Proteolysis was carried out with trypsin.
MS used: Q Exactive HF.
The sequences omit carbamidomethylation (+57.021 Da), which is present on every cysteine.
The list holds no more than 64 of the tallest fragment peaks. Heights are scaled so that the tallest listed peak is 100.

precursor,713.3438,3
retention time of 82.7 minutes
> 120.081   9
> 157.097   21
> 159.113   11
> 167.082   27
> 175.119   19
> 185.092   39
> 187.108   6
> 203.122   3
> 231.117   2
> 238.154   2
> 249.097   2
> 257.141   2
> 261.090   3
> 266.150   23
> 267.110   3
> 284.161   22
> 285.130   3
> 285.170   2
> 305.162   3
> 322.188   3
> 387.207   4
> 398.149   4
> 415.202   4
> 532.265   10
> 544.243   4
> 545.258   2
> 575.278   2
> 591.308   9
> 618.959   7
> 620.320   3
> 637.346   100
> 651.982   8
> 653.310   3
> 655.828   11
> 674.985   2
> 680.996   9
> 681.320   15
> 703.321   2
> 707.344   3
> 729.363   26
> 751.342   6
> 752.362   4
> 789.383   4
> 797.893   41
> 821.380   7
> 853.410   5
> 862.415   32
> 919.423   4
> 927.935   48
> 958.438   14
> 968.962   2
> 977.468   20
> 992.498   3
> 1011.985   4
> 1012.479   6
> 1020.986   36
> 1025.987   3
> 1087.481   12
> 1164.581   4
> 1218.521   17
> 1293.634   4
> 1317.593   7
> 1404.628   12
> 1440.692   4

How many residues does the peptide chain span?
It has 18 residues.

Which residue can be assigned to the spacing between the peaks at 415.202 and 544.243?
Subtraction gives 129.041, which matches the residue mass of glutamate (E) (129.043).

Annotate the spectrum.
y1+ +R: 175.119
y2+ +F: 322.188
y5+ +PAF: 637.346
y10++: 591.308
y11++ +E: 655.828
y12++ +F: 729.363
y13++ +H: 797.893
y14++ +E: 862.415
y15++ +M: 927.935
y15+++: 618.959
y16++ +V: 977.468
y16+++: 651.982
y17++ +S: 1020.986
y17+++: 680.996
b2+ +PS: 185.092
b3+ +V: 284.161
b4+ +M: 415.202
b5+ +E: 544.243
b13++: 751.342
y2-NH3+: 305.162
y5-NH3+: 620.320
y8-NH3+: 992.498
y9-NH3++: 532.265
y10-NH3+: 1164.581
y11-NH3+: 1293.634
y12-NH3+: 1440.692
y13-NH3++: 789.383
y14-H2O++: 853.410
y15-NH3++: 919.423
y16-NH3++: 968.962
y17-H2O++: 1011.985
y17-NH3++: 1012.479
b2-H2O+: 167.082
b3-H2O+: 266.150
a2+: 157.097
a4+: 387.207
prec-H2O+++: 707.344
int SV-CO: 159.113
int SV: 187.108
int VM-CO: 203.122
int VM: 231.117
int EH-H2O: 249.097
int ME: 261.090
int EH: 267.110
int MEH: 398.149
imm(F): 120.081

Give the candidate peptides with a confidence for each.
PSVMEHFETATRDPAFFR (confidence 99%)